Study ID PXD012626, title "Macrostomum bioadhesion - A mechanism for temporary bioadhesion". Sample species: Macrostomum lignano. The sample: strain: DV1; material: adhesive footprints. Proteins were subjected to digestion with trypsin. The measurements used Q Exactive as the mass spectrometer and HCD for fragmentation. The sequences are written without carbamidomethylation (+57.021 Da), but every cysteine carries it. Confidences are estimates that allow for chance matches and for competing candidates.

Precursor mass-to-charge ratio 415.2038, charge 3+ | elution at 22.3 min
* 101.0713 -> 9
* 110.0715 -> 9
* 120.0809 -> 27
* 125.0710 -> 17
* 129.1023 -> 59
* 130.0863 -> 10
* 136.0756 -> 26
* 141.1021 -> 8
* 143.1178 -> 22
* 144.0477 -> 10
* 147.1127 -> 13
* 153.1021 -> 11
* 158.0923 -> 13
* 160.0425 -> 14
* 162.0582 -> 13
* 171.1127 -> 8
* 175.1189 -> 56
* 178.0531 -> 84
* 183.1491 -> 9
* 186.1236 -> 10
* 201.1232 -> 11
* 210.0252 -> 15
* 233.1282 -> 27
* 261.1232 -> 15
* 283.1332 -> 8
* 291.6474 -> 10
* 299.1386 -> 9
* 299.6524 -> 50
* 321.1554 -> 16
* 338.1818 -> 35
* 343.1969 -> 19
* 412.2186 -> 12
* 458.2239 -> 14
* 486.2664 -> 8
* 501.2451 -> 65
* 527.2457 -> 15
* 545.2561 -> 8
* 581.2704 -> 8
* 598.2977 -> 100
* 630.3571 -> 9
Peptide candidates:
#1 KVDDSTPYYR | very high, 99%
Modified residues: none
Theoretical neutral mass: 1242.5881 Da
Mass error: +1.2 ppm
Share of listed intensity explained: 53%
Cleavages seen: 7 of 9
Residues the ladder does not order: K1-D3
Annotation: immonium Y = 136.0756, y1-NH3 = 158.0923, y1 = 175.1189, int(PY-CO) = 233.1282, int(PY) = 261.1232, y4++ = 299.6524, y2-NH3 = 321.1554, y2 = 338.1818, b3 = 343.1969, b4 = 458.2239, y3 = 501.2451, b5-H2O = 527.2457, b5 = 545.2561, y4-NH3 = 581.2704, y4 = 598.2977